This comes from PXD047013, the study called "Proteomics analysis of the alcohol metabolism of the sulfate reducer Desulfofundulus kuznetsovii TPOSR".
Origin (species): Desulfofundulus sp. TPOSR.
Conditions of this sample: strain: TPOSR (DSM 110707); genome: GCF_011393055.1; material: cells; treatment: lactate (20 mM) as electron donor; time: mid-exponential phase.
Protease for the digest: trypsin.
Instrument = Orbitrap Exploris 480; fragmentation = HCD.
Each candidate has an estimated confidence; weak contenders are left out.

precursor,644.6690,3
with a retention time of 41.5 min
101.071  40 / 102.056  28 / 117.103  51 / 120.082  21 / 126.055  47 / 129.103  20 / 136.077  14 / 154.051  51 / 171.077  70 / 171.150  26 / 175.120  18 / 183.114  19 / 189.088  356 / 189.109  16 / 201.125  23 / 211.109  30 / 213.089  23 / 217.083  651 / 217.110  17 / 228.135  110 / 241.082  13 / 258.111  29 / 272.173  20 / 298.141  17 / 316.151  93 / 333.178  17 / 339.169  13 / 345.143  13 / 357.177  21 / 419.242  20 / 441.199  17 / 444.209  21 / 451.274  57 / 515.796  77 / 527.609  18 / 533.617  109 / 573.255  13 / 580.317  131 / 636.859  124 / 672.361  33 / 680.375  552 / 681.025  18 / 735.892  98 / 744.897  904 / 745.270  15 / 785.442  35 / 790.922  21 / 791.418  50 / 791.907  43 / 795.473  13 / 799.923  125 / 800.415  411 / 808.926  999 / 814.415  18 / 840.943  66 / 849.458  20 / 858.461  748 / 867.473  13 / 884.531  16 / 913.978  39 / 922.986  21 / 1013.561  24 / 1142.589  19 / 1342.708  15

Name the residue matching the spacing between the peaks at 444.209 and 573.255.
Delta = 129.046; match: glutamate (E) (residue mass 129.043).

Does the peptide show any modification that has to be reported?
No, nothing to report.

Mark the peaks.
y(1) +R = 175.120, y(2) +P = 272.173, y(3) +F = 419.242, y(7)++ = 451.274, y(8)++ +E = 515.796, y(9)++ +E = 580.317, y(10)++ +L = 636.859, y(11)++ +S = 680.375, y(12)++ +E = 744.897, y(13)++ +Q = 808.926, y(14)++ +V = 858.461, y(15)++ +E = 922.986, b(2) +SE = 217.083, b(3) +V = 316.151, b(4) +Q = 444.209, b(5) +E = 573.255, y(5)-NH3 = 672.361, y(6)-NH3 = 785.442, y(8)-NH3 = 1013.561, y(11)-NH3 = 1342.708, y(12)-H2O++ = 735.892, y(13)-H2O++ = 799.923, y(13)-NH3++ = 800.415, y(14)-H2O++ = 849.458, y(15)-H2O++ = 913.978, b(3)-H2O = 298.141, a(2) = 189.088, int SL-H2O = 183.114, int SL = 201.125, int VQ = 228.135, int QE = 258.111, int EVQ-H2O = 339.169, int QES = 345.143, int EVQ = 357.177, Q immonium = 101.071, E immonium = 102.056, F immonium = 120.082

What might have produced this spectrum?
SEVQESLEEVLNRFPR (high)

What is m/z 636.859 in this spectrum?
It is y(10)++ at m/z 636.859: the last 10 residues (LEEVLNRFPR), charge 2+.

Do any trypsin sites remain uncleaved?
1 skipped, after R13.

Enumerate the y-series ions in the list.
y1, y2, y3, y7, y8, y9, y10, y11, y12, y13, y14 and y15.

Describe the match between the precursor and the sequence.
The expected m/z is 644.6656, making the error +5.3 ppm.